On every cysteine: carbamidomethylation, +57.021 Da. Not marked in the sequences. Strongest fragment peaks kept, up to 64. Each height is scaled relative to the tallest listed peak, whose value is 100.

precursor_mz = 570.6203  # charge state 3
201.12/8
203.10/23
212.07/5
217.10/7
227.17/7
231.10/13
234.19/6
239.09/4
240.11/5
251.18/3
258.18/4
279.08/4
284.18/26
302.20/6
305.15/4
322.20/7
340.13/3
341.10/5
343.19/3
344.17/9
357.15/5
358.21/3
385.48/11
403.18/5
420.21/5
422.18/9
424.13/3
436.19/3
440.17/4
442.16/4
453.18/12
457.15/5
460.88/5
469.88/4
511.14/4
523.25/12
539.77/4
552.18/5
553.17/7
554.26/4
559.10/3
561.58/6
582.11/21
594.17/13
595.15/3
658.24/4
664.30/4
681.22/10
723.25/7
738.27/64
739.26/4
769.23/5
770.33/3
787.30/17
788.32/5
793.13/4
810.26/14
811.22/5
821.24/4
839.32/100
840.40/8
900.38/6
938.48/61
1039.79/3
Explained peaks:
y2: 234.19
b3-NH3: 340.13
b3: 357.15
y4: 422.18
b4-H2O: 440.17
y9-H2O++: 453.18
y5: 523.25
y6 or b11++: 594.17
b6: 658.24
y7: 723.25
b7: 787.30
b7 iso1: 788.32
y8: 810.26
y8 iso1: 811.22
b8: 900.38
Candidate sequences:
1) KPMTLSELSEATGMSK (almost certain)
Calculated monoisotopic mass: 1708.8376 Da | Mass error: +0.9 ppm | Share of listed intensity explained: 19% | Backbone bonds with an ion: 8 of 15 | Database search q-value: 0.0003 | Protein: HTH-type transcriptional repressor OpcR (opcR, O34709) | Position in protein: 45-60 | Stretches of unproven order: K1-M3, T4-S6, E10-A11, G13-M14, S15-K16

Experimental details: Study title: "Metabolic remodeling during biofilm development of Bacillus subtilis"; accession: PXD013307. The sample originates from Bacillus subtilis subsp. subtilis NCIB 3610 = ATCC 6051 = DSM 10. Cell pellets lysed in 6 M guanidine HCl with heating, methanol precipitation, reduction/alkylation (TCEP/CAA) in urea, overnight trypsin digestion, Strata-X desalting; peptides analysed by nanoLC-MS/MS on Orbitrap instruments. Recorded for this sample: strain: NCIB 3610; material: pellicle biofilm cells; time: 28 h. Cleavage enzyme: trypsin. Note that fragmentation was by HCD. Fragment m/z values are accurate only to about 0.5.